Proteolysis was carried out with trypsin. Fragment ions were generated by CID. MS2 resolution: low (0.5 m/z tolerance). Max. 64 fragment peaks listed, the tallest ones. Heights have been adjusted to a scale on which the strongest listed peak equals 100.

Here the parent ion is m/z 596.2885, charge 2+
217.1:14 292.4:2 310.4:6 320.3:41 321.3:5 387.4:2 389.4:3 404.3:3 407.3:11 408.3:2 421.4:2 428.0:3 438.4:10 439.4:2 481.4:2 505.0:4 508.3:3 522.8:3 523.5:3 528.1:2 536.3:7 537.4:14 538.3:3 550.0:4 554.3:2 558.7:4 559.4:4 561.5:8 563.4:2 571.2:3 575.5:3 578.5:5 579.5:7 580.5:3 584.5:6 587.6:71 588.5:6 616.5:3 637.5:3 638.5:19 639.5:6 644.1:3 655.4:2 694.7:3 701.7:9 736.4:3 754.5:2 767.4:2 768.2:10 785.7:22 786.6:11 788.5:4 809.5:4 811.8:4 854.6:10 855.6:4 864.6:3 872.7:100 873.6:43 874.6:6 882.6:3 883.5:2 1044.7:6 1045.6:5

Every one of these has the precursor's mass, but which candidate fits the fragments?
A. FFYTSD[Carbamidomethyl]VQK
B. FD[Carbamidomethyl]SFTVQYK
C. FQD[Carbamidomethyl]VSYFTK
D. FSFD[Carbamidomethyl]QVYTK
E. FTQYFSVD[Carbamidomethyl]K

FD[Carbamidomethyl]SFTVQYK, choice B.

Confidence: 85%
Peak identities:
y2	310.4
y3	438.4
y4	537.4
y5	638.5
y6	785.7
y7	872.7
y8	1044.7
y8^2	522.8
b2	320.3
b3	407.3
b4	554.3
b5	655.4
b6	754.5
b7	882.6
y3-17	421.4
b3-18	389.4
b4-18	536.3
b5-18	637.5
b6-18	736.4
b7-18	864.6
y7-18 or a7	854.6
parent-18^2	587.6
b3 isotope	408.3
y3 isotope	439.4
y4 isotope	538.3
y5 isotope	639.5
y6 isotope	786.6
y7 isotope	873.6
b7 isotope	883.5